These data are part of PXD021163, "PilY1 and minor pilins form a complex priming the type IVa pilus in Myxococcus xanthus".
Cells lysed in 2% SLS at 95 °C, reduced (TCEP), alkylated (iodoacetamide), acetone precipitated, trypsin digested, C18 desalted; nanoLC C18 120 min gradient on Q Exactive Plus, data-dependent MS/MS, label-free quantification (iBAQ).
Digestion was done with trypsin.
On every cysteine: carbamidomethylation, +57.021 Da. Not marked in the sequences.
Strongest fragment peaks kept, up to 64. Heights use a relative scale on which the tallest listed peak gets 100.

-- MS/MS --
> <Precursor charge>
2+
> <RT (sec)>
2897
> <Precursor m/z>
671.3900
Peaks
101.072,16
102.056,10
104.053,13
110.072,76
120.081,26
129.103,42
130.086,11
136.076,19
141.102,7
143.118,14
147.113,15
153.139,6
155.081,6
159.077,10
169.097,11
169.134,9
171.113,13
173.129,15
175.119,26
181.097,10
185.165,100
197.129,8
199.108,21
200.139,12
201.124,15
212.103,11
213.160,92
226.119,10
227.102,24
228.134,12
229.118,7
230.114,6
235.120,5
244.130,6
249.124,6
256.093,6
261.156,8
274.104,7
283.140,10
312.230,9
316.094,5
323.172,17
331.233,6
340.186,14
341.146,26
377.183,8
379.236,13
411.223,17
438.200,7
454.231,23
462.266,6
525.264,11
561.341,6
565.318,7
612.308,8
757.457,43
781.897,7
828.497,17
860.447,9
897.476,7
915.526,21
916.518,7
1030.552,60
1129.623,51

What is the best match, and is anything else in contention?
IVVDSAPVVTSVR
Confidence: almost certain, 99%
Other contenders: n/a

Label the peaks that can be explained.
141.102 → int AP-CO
159.077 → int SA
169.097 → int AP
169.134 → int PV-CO
173.129 → int VT-CO
175.119 → y1
185.165 → a2
197.129 → int PV
201.124 → int VT
213.160 → b2
256.093 → int DSA-H2O
274.104 → int DSA
312.230 → b3
379.236 → y7^2
462.266 → y4
561.341 → y5
565.318 → y11^2
757.457 → y7
828.497 → y8
915.526 → y9
1030.552 → y10
1129.623 → y11